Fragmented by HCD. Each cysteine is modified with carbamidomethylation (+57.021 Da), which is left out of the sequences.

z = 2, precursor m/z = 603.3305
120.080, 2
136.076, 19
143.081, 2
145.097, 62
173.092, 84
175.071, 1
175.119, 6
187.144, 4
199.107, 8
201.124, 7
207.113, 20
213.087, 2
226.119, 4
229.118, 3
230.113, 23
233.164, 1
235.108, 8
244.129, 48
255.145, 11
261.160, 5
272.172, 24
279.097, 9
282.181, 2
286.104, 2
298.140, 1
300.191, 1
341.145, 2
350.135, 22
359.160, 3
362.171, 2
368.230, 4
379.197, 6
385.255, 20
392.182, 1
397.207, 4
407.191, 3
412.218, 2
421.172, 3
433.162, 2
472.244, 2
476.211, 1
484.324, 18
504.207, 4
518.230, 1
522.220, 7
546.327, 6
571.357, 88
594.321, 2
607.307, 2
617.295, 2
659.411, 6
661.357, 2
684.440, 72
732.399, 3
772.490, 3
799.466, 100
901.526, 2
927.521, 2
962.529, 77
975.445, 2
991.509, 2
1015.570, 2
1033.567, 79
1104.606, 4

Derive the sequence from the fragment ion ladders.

Precursor (2+) at m/z 603.3305: neutral mass 1204.646 Da.

y series read C-terminus first; origin at water plus a proton (19.018):
y1 175.119: +156.101 = R
y2 272.172: +97.053 = P
y3 385.255: +113.083 = L/I
y4 484.324: +99.069 = V
y5 571.357: +87.033 = S
y6 684.440: +113.083 = L/I
y7 799.466: +115.026 = D
y8 962.529: +163.063 = Y
y9 1033.567: +71.038 = A
y10 1104.606: +71.039 = A
Delta (MH+ - last y): 101.05 = T

Take a proton (1.007) as the start and read the b series from the N-terminus:
b2 173.092: +172.085 = a mass that would fit A + T
b3 244.129: +71.037 = A
b4 407.191: +163.062 = Y
b5 522.220: +115.029 = D

The sequence assigned to this spectrum is TAAYDISVLPR, and its computed mass is 1204.645 Da. Caveat: nothing in these steps tells L from I.

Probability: 99%
Marked peaks: 175.119 (y1); 272.172 (y2); 385.255 (y3); 484.324 (y4); 571.357 (y5); 684.440 (y6); 799.466 (y7); 962.529 (y8); 1033.567 (y9); 1104.606 (y10); 173.092 (b2); 244.129 (b3); 407.191 (b4); 522.220 (b5); 255.145 (y2-17); 368.230 (y3-17); 226.119 (b3-18); 504.207 (b5-18); 617.295 (b6-18); 145.097 (a2); 379.197 (a4); 594.321 (parent-18^2); 143.081 (AA internal); 201.124 (IS internal); 207.113 (AY-28 internal); 229.118 (DI internal); 235.108 (AY internal); 279.097 (YD internal); 282.181 (ISV-18 internal); 300.191 (ISV internal); 350.135 (AYD internal); 392.182 (YDI internal); 421.172 (AAYD internal); 136.076 (Imm-Y)